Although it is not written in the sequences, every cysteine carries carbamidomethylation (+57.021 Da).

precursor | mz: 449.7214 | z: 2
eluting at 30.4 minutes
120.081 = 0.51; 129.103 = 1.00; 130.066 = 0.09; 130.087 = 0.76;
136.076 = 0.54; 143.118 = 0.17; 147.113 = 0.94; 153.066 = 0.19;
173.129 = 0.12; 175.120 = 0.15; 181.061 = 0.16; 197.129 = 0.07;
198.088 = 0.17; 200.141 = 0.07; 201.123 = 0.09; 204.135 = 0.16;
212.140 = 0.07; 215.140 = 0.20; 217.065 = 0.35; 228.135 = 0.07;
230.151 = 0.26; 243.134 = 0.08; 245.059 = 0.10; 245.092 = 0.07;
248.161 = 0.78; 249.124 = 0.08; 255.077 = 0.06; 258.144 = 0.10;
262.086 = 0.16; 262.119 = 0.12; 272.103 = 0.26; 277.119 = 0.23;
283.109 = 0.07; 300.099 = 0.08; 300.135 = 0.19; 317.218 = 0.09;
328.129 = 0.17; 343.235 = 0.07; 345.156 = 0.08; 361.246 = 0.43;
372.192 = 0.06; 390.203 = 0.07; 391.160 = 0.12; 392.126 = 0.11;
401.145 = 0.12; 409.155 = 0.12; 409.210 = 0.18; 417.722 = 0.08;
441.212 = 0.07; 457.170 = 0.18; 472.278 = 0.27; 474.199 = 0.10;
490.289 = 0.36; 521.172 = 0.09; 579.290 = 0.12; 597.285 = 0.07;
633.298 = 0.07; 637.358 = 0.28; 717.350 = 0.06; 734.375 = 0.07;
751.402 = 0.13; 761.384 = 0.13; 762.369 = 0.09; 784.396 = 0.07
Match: M[Oxidation]NFELTK
ID confidence: 0.99
Mods: oxidation on M1; Chemical formula: C39H63N9O13S; Precursor error: +1.8 ppm; Share of listed intensity explained: 64%; Precursor neutral mass: 897.428 Da; Order not shown by the fragments: none
Peak assignments:
120.081 = 0.51 immonium F; 129.103 = 1.00 y1-H2O; 130.066 = 0.09 n/a; 130.087 = 0.76 y1-NH3;
136.076 = 0.54 n/a; 143.118 = 0.17 n/a; 147.113 = 0.94 y1; 153.066 = 0.19 n/a;
173.129 = 0.12 n/a; 175.120 = 0.15 n/a; 181.061 = 0.16 n/a; 197.129 = 0.07 internal-LT-H2O;
198.088 = 0.17 b2-CH4SO; 200.141 = 0.07 n/a; 201.123 = 0.09 n/a; 204.135 = 0.16 n/a;
212.140 = 0.07 n/a; 215.140 = 0.20 internal-LT; 217.065 = 0.35 n/a; 228.135 = 0.07 n/a;
230.151 = 0.26 y2-H2O; 243.134 = 0.08 internal-EL; 245.059 = 0.10 b2-NH3; 245.092 = 0.07 n/a;
248.161 = 0.78 y2; 249.124 = 0.08 internal-FE-CO; 255.077 = 0.06 n/a; 258.144 = 0.10 n/a;
262.086 = 0.16 b2; 262.119 = 0.12 internal-NF; 272.103 = 0.26 n/a; 277.119 = 0.23 internal-FE;
283.109 = 0.07 n/a; 300.099 = 0.08 n/a; 300.135 = 0.19 n/a; 317.218 = 0.09 n/a;
328.129 = 0.17 n/a; 343.235 = 0.07 y3-H2O; 345.156 = 0.08 b3-CH4SO; 361.246 = 0.43 y3;
372.192 = 0.06 internal-FEL-H2O; 390.203 = 0.07 internal-FEL; 391.160 = 0.12 internal-NFE; 392.126 = 0.11 b3-NH3;
401.145 = 0.12 n/a; 409.155 = 0.12 b3; 409.210 = 0.18 n/a; 417.722 = 0.08 parent-CH4SO^2;
441.212 = 0.07 parent-NH3^2; 457.170 = 0.18 n/a; 472.278 = 0.27 y4-H2O; 474.199 = 0.10 b4-CH4SO;
490.289 = 0.36 y4; 521.172 = 0.09 b4-NH3; 579.290 = 0.12 n/a; 597.285 = 0.07 n/a;
633.298 = 0.07 n/a; 637.358 = 0.28 y5; 717.350 = 0.06 n/a; 734.375 = 0.07 y6-NH3;
751.402 = 0.13 y6; 761.384 = 0.13 n/a; 762.369 = 0.09 n/a; 784.396 = 0.07 n/a

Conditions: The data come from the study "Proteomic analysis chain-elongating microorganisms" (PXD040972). Sample conditions: organism: Clostridium kluyveri-dominated enrichment culture; material: cell pellet; medium: mineral medium. Peptides were generated by digestion with trypsin. Instrument and fragmentation method: Q Exactive, HCD.